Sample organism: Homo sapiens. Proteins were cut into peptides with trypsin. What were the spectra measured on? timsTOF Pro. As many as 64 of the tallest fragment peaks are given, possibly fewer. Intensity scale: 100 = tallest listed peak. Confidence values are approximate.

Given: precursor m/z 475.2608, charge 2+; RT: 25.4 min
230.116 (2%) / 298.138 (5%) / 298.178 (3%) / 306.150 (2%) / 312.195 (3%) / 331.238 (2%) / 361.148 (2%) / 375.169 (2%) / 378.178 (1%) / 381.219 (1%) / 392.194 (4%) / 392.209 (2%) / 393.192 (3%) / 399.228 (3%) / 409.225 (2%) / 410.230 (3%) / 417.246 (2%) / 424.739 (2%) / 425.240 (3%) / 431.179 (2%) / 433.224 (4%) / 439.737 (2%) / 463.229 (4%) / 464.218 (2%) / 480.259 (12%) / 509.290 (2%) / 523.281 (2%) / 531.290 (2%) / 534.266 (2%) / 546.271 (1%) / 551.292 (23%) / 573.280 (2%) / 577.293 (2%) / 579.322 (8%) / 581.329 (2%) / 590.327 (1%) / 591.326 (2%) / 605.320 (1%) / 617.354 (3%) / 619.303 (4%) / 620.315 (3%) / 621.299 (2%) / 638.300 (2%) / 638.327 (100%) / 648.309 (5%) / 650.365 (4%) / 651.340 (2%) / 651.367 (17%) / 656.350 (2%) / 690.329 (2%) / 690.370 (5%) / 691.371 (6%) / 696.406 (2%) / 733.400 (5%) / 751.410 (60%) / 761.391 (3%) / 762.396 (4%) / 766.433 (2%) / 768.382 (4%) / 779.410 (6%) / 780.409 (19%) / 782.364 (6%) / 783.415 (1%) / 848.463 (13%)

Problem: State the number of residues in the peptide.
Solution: The peptide has 9 residues.

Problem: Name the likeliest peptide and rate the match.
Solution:
1) TPISAAYAR [99%]

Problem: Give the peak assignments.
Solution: [(230.116, "int(SAA)"), (298.178, "int(PIS)"), (312.195, "b(3)"), (381.219, "b(4)-H2O"), (392.194, "y(3)-NH3"), (399.228, "b(4)"), (409.225, "y(3)"), (424.739, "y(8)++"), (463.229, "y(4)-NH3"), (480.259, "y(4)"), (523.281, "b(6)-H2O"), (534.266, "y(5)-NH3"), (551.292, "y(5)"), (620.315, "y(6)-H2O"), (621.299, "y(6)-NH3"), (638.327, "y(6)"), (733.400, "y(7)-H2O"), (751.410, "y(7)"), (848.463, "y(8)")]

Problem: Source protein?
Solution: Bifunctional purine biosynthesis protein ATIC (ATIC, P31939), residues 297 to 305.

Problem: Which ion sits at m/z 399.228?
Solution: m/z 399.228 is due to b(4), that is, the first 4 residues (TPIS), charge 1+.

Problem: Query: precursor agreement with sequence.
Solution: Calculation gives m/z 475.2587, hence an error of +4.4 ppm.